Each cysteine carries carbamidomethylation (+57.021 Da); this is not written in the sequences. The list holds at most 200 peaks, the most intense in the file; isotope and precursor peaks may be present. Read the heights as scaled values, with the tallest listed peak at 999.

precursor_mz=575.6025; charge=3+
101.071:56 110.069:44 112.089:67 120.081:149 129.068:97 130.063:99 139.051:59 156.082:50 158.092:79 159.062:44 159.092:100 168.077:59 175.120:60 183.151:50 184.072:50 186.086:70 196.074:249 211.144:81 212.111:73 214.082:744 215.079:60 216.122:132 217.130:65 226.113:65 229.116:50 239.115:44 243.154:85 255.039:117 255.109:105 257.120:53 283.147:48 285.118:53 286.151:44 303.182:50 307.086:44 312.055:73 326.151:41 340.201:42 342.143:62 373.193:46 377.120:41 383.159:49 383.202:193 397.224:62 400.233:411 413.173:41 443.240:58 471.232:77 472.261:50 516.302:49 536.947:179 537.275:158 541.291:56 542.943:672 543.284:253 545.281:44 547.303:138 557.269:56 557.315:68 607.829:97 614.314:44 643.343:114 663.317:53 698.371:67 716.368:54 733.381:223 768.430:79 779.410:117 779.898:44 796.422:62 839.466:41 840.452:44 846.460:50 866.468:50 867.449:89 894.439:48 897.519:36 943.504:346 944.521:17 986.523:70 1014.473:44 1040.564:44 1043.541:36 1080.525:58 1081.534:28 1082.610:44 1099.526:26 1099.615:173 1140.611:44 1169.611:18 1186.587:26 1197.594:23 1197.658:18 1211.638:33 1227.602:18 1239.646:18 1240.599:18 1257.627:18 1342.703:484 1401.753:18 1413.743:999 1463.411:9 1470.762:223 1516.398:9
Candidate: S[Phospho]SGAGADRPLWFPGAR 65%; alternatively SS[Phospho]GAGADRPLWFPGAR 35%
The peaks do not settle the modification site.
Observed mass: 1723.786 Da
Annotated peaks (best match): F immonium 120.081, y1-NH3 158.092, W immonium 159.092, y1 175.120, int(PL-CO) 183.151, int(GAG) 186.086, int(PL) 211.144, b3-H3PO4 214.082, b2 255.039, b4-H3PO4 285.118, y3-NH3 286.151, y3 303.182, b3 312.055, b5-H3PO4 342.143, y4-NH3 383.202, int(PLW) 397.224, y4 400.233, b6-H3PO4 413.173, y8++ 472.261, parent-H3PO4+++ 542.943, y5 547.303, y10++ 607.829, y11++ 643.343, y13-H2O++ 698.371, y6 733.381, y15++ 779.410, y7 846.460, b10-H3PO4 894.439, y8 943.504, b11-H3PO4 1080.525, b11-H3PO4 isotope 1081.534, y9-NH3 1082.610, y9 1099.615, y10-NH3 1197.594, b12-H3PO4 1227.602, y12 1342.703, y13 1413.743, y14 1470.762

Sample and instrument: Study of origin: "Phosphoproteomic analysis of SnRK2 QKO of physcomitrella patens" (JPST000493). Sample conditions: organism: Physcomitrella patens. Enzyme: trypsin. The peptides were measured on TripleTOF 5600.